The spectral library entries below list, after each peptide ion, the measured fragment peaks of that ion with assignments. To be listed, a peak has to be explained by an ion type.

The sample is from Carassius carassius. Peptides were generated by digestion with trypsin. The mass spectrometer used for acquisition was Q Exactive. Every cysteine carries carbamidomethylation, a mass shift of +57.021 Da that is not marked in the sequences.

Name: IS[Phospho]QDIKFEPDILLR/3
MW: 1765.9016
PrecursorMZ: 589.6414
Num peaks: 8
426.200 94 b4-H3PO4
514.374 279 y4
622.367 99 y10++
726.452 973 y6
855.494 336 y7
1002.557 999 y8
1130.667 181 y9
1555.830 577 y13-H3PO4
Estimated probability: 0.99